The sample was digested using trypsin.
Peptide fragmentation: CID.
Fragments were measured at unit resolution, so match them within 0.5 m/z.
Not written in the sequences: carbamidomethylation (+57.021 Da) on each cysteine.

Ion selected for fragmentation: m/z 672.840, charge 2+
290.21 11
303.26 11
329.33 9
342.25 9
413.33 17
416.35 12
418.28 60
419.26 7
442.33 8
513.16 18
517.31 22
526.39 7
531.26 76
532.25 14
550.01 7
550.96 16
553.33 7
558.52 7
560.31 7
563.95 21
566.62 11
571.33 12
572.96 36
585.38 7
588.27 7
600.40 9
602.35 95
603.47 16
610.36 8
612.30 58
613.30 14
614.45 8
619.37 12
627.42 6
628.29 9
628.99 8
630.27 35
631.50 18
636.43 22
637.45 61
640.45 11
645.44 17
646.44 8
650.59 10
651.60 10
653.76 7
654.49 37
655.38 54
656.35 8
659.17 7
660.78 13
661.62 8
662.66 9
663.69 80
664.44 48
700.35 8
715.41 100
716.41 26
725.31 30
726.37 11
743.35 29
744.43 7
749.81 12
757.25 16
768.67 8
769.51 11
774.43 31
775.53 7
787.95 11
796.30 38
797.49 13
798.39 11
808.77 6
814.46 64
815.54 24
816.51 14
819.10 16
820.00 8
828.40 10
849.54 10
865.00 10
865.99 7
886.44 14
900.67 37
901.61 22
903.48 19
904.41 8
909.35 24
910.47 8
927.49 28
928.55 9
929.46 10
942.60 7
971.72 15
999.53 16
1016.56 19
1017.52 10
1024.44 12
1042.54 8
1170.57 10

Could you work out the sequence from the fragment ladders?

Given a precursor m/z of 672.840 and a charge of 2+, the neutral mass equals 1343.665 Da.

y ladder from the C-terminus, baseline water + proton = 19.018:
y2 290.21: +271.19 = maybe D + R; order not shown
y3 418.28: +128.07 = K/Q
y4 531.26: +112.98 = L/I
y5 602.35: +71.09 = A
y6 715.41: +113.06 = L/I
y7 814.46: +99.05 = V
y8 942.60: +128.14 = K/Q
y9 999.53: +56.93 = G
From: last y ion; to: whole peptide (MH+); difference: 345.14 = a gap that this step does not resolve

Starting from a proton (1.007), the b series reads from the N-terminus:
b? 630.27: +629.26 = a gap that this step does not resolve
b? 743.35: +113.08 = L/I
b? 927.49: +184.14 = maybe A + L/I, or P + S; order not shown
b? 1170.57: +243.08 = maybe D + K/Q, or E + N, or G + W, or R + S; order not shown
How far from the last b ion to MH+ minus water? 156.09 = R

Given the precursor mass, the b ion at 1170.57 and the y ion at 290.21 break bonds that are 115.10 apart: D

From these steps alone: <gap 345.14>G(K/Q)VLAL(K/Q)DR. Read L as L or I.

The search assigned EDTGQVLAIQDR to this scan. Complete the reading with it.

The gap of 345.14 is EDT, calculated 345.117.
The whole peptide comes to 1343.668 Da, against 1343.665 measured.

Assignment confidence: almost certain, 99%
Ion assignments: y2 at 290.21, y3 at 418.28, y3 isotope at 419.26, b5-H2O at 513.16, y4 at 531.26, y4 isotope at 532.25, y10++ at 550.96, y5-NH3 at 585.38, y5 at 602.35, y5 isotope at 603.47, b6-H2O at 612.30, b6 at 630.27, prec-H2O++ at 663.69, y6 at 715.41, y6 isotope at 716.41, b7-H2O at 725.31, b7 at 743.35, b7 isotope at 744.43, y7 at 814.46, y7 isotope at 815.54, b9 at 927.49, b9 isotope at 928.55, y8 at 942.60, y9 at 999.53, b11 at 1170.57